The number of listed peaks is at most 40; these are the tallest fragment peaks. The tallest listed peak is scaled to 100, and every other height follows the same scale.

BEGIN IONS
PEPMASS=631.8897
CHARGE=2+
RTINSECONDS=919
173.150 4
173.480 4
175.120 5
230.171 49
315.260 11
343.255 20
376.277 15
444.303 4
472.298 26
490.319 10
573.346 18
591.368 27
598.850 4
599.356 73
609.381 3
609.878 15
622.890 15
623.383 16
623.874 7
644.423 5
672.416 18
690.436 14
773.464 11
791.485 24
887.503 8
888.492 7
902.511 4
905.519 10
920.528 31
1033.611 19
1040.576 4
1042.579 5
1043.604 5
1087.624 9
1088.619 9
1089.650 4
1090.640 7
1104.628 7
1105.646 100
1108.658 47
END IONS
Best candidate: [TMT6plex]-LETVTNK[TMT6plex] [almost certain]
Mods: a TMT 6/10/11-plex tag on the N-terminus and a TMT 6/10/11-plex tag on K7
Monoisotopic mass: 1261.7647 Da
Precursor mass error: +0.1 ppm
Matched intensity: 48%
Bonds covered: 6 of 6
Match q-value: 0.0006
Protein match: SAM domain-containing protein (CHLRE_10g419950v5, A0A2K3D937)
Species: Chlamydomonas reinhardtii
Ions assigned: cleaved tag 230.171 | a(1) 315.260 | b(1) 343.255 | y(1) 376.277 | a(2) 444.303 | b(2) 472.298 | y(2) 490.319 | b(3) 573.346 | y(3) 591.368 | precursor-H2O²⁺ 622.890 | precursor-NH3²⁺ 623.383 | a(4) 644.423 | b(4) 672.416 | y(4) 690.436 | b(5) 773.464 | y(5) 791.485 | b(6) 887.503 | y(6)-H2O 902.511 | y(6) 920.528

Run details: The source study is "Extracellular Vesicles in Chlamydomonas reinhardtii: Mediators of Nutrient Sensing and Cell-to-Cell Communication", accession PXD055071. The specimen is from Chlamydomonas reinhardtii. Sample details: material: extracellular vesicles from culture medium. Proteins were digested with trypsin. The mass spectrometer used was Orbitrap Fusion, with HCD as the fragmentation method.